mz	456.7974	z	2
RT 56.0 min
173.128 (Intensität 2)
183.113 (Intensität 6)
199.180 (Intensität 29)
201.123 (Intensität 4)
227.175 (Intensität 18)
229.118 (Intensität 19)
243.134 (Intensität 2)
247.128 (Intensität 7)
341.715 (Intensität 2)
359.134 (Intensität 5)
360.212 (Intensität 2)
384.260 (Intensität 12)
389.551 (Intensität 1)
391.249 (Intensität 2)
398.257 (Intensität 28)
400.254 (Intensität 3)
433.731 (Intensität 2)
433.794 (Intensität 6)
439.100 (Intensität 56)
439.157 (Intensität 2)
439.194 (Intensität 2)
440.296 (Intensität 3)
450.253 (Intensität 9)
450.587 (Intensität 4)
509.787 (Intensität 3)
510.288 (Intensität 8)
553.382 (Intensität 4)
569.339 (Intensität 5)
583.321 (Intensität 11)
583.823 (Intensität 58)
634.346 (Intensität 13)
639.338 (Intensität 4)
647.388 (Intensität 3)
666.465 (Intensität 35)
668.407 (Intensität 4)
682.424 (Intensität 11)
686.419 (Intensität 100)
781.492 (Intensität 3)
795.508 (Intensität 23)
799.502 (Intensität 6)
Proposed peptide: IIGRLLEV, probability 99%
Modified residues: none; Precursor mass error: -0.2 ppm; Matched intensity: 56%; Bond coverage: 6 of 7; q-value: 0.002; Protein match: Serine/threonine-protein phosphatase PP1-alpha catalytic subunit (PPP1CA, P62136); Precursor neutral mass: 911.580 Da
What each peak is:
ion	m/z
a2	199.180
b2	227.175
y2-H2O	229.118
internal LE	243.134
y2	247.128
y3	360.212
y7-H2O++	391.249
b7++	398.257
y7++	400.254
b4	440.296
b5	553.382
b6	666.465
y6-H2O	668.407
y6	686.419
y7-H2O	781.492
b7	795.508
y7	799.502

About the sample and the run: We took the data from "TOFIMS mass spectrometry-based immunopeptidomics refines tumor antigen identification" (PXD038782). The sample was obtained from Homo sapiens. Conditions of this sample: extract: HLA ligand immunoaffinity purification; method: Orbitrap Fusion Lumos DDA. The analysis was done without digesting the sample with a protease. The fragmentation method was CID.